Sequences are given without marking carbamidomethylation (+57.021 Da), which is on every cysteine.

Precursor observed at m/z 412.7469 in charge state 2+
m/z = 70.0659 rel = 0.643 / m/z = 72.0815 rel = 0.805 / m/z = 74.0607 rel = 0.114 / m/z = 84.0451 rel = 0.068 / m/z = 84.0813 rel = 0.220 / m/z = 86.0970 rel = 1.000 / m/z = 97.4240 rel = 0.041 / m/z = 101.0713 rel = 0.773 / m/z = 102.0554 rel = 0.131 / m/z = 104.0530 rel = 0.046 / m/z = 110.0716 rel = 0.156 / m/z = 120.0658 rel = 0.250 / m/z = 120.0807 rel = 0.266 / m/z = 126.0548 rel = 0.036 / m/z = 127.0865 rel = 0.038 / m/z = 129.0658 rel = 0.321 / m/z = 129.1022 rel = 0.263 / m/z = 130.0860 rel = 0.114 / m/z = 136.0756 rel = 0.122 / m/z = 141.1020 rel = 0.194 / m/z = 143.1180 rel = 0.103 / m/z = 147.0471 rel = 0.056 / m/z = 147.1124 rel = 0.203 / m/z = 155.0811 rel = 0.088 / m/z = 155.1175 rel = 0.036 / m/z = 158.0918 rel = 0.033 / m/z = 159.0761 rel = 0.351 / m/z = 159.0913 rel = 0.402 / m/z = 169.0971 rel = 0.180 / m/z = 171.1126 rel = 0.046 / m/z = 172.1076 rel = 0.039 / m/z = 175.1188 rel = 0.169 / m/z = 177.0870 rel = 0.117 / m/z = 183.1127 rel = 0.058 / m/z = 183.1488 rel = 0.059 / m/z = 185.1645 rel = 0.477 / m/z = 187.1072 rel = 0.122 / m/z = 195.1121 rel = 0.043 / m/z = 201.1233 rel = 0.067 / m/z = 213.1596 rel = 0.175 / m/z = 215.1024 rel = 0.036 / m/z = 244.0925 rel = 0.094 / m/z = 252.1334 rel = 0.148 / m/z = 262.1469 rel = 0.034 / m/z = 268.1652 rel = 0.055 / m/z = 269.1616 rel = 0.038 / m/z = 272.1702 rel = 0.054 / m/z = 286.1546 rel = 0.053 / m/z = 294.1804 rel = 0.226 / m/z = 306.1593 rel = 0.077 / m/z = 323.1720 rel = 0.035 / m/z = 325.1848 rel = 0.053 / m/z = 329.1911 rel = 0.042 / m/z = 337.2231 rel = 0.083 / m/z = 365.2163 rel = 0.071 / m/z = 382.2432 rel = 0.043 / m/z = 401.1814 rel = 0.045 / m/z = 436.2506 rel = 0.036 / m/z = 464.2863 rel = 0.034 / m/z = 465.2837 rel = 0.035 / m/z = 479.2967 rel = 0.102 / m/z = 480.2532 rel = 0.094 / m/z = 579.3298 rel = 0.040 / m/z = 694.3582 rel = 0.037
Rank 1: no peptide assigned

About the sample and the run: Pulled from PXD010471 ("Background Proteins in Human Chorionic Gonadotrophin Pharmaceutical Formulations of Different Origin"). Source species: Homo sapiens. Proteolysis was carried out with trypsin. Note that the data were acquired on Q Exactive with HCD fragmentation.